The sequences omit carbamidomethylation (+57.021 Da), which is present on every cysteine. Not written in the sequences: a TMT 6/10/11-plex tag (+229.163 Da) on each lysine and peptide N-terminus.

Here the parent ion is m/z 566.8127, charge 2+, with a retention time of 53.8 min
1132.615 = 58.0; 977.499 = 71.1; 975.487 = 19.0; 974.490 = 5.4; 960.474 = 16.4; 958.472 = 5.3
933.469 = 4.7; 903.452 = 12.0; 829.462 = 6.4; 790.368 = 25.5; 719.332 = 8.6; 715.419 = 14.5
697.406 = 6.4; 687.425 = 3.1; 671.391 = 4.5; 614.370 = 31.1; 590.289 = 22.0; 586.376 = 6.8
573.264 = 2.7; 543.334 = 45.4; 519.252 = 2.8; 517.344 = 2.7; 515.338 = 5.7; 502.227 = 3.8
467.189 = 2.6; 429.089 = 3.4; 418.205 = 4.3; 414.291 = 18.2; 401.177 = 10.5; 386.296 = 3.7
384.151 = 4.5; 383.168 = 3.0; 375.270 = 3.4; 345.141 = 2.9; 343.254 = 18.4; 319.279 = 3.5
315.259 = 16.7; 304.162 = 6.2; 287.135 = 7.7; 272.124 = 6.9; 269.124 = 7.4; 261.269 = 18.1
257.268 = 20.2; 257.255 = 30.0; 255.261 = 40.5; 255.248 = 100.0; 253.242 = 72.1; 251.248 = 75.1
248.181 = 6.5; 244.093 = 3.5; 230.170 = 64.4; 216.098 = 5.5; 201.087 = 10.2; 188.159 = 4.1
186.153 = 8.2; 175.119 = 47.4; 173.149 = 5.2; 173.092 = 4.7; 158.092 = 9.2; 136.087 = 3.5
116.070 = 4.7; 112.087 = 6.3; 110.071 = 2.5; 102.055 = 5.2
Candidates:
#1 LAEATNER (almost certain)
Mods: only the fixed ones
Mass error: +1.9 ppm
Bond coverage: 7 of 7
Source protein: Acyl-coenzyme A thioesterase 1-like (A0A3Q2GGX8)
Protein's organism: Cyprinodon variegatus
Termini: one end was not made by the enzyme
Order taken from the database: none
Identified fragments: Imm-E = 102.055; Imm-R-NH3 = 112.087; y1-NH3 = 158.092; y1 = 175.119; whole tag = 230.170; int. AEA = 272.124; y2-NH3 = 287.135; y2 = 304.162; a1 = 315.259; b1 = 343.254; int. TNE = 345.141; a2 = 386.296; y3-NH3 = 401.177; b2 = 414.291; y3 = 418.205; y4-NH3 = 502.227; a3 = 515.338; y4 = 519.252; b3 = 543.334; y5-NH3 = 573.264; a4 = 586.376; y5 = 590.289; b4 = 614.370; a5 = 687.425; b5-H2O = 697.406; b5 = 715.419; y6 = 719.332; y7 = 790.368; b6 = 829.462; precursor = 1132.615

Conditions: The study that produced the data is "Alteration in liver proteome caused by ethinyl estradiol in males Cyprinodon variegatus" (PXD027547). The sample under study is from Cyprinodon variegatus. Sample conditions: run type: fraction series; material: liver; sex: male; TMT mix: 5 ethinyl estradiol 100 ng/L pools and 5 solvent control (DMSO) pools; time: 7 days exposure. Protein cleavage by trypsin. Tandem mass spectra were obtained on LTQ Orbitrap Elite.